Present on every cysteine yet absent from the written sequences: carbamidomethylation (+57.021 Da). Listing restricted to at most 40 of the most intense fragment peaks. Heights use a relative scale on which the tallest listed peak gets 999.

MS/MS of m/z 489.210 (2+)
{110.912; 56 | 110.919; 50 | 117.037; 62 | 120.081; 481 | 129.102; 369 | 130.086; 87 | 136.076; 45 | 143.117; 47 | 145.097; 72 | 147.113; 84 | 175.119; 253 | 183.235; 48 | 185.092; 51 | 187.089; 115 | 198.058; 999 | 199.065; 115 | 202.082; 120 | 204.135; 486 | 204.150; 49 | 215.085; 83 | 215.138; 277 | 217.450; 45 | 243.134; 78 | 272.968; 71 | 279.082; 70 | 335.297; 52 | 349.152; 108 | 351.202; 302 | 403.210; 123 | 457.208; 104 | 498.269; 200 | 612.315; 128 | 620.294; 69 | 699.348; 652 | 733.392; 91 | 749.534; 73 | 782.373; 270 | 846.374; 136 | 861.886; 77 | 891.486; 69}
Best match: MM[Oxidation]SNFFGK, probability 0.75; else M[Oxidation]MSNFFGK, probability 0.10
Too few site-determining ions to place the modification firmly.
Source protein: DNA polymerase delta subunit 3 (POLD3, Q15054); Precursor neutral mass: 976.405 Da
Fragment ions for the first candidate:
{110.912; 56 (unknown) | 110.919; 50 (unknown) | 117.037; 62 (unknown) | 120.081; 481 (imm(F)) | 129.102; 369 (y1-18) | 130.086; 87 (y1-17) | 136.076; 45 (unknown) | 143.117; 47 (unknown) | 145.097; 72 (unknown) | 147.113; 84 (y1) | 175.119; 253 (unknown) | 183.235; 48 (unknown) | 185.092; 51 (unknown) | 187.089; 115 (unknown) | 198.058; 999 (unknown) | 199.065; 115 (unknown) | 202.082; 120 (unknown) | 204.135; 486 (y2) | 204.150; 49 (unknown) | 215.085; 83 (b2-64) | 215.138; 277 (unknown) | 217.450; 45 (unknown) | 243.134; 78 (unknown) | 272.968; 71 (unknown) | 279.082; 70 (b2) | 335.297; 52 (unknown) | 349.152; 108 (internal SNF) | 351.202; 302 (y3) | 403.210; 123 (unknown) | 457.208; 104 (unknown) | 498.269; 200 (y4) | 612.315; 128 (y5) | 620.294; 69 (unknown) | 699.348; 652 (y6) | 733.392; 91 (unknown) | 749.534; 73 (unknown) | 782.373; 270 (unknown) | 846.374; 136 (y7) | 861.886; 77 (unknown) | 891.486; 69 (unknown)}

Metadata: The sample was prepared from Homo sapiens. Fragmentation | HCD.